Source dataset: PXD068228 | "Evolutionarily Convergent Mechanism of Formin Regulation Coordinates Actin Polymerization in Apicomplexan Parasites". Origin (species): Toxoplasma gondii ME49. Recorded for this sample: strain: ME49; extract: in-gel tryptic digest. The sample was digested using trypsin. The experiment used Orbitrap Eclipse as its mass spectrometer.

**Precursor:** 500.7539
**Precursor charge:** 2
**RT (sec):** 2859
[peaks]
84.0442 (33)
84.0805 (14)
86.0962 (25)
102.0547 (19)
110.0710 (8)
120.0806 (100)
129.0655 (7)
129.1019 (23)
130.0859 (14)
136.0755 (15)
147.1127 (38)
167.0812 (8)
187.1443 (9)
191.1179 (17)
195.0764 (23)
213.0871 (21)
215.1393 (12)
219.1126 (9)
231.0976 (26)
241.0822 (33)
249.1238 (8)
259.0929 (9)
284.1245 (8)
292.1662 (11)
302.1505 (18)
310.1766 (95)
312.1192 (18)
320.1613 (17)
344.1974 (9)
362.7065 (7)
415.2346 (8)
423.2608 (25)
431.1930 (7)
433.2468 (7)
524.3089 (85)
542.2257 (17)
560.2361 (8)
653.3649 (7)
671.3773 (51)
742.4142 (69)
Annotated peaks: 147.11 is y1 | 310.18 is y2 | 423.26 is y3 | 524.31 is y4 | 671.38 is y5 | 742.41 is y6 | 259.09 is b2 | 129.10 is y1-H2O | 130.09 is y1-NH3 | 292.17 is y2-H2O | 653.36 is y5-H2O | 362.71 is y6-H2O^2 | 241.08 is b2-H2O | 312.12 is b3-H2O | 560.24 is b5-H2O | 102.05 is a1 | 231.10 is a2 | 187.14 is internal-TI-CO | 191.12 is internal-AF-CO | 215.14 is internal-TI | 219.11 is internal-AF | 249.12 is internal-FT | 302.15 is internal-AFT-H2O | 320.16 is internal-AFT | 433.25 is internal-AFTI | 84.04 is E-H2O immonium | 84.08 is K-NH3 immonium | 86.10 is L/I immonium | 120.08 is F immonium | 136.08 is Y immonium
Match: EEAFTIYK
Estimated probability: 0.99
Mods: none; Molecular formula: C47H69N9O15; Matched intensity: 87%; Bonds covered: 6 of 7; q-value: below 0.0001; Precursor neutral mass: 999.493 Da